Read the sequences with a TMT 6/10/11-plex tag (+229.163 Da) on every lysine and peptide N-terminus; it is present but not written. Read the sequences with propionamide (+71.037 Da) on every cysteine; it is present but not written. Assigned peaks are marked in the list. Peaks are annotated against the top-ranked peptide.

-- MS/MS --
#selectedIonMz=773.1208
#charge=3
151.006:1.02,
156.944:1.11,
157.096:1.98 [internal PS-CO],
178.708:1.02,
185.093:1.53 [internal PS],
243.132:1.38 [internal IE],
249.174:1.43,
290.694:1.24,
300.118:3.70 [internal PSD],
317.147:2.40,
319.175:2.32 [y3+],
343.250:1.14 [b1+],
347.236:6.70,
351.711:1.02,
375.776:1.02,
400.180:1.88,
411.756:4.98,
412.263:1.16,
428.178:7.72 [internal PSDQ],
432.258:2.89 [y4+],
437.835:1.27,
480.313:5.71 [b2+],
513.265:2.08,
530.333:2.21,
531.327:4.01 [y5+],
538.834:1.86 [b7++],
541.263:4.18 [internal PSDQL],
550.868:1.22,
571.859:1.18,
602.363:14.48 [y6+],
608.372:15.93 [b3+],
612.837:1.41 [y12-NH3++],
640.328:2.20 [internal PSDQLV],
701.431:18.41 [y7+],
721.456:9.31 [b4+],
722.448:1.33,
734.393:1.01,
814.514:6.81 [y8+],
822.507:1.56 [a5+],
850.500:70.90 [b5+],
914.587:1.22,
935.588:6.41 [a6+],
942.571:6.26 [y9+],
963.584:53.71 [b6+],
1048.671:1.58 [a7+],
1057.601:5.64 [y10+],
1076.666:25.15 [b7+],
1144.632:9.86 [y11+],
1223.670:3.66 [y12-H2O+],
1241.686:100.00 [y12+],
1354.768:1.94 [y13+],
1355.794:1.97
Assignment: IHQIELIPSDQLVAVISGR
Estimated probability: 99%
Modified residues: only the fixed ones
Formula: C101[13C]4H178N27[15N]O30
Intensity explained: 91%
Bond coverage: 16 of 18
Source protein: Serine/threonine-protein kinase MRCK alpha (Cdc42bpa, Q3UU96)
Organism: Mus musculus

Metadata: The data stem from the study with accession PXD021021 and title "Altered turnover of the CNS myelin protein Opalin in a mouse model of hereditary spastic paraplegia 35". Sample source (organism): Mus musculus. The sample: material: brain myelin; mixed conditions: wild type and FA2H knockout at 6, 13 and 17 months. enzyme=trypsin. Instrument = LTQ Orbitrap Velos. Fragments with a clear isotope pattern were recalculated as singly charged ions.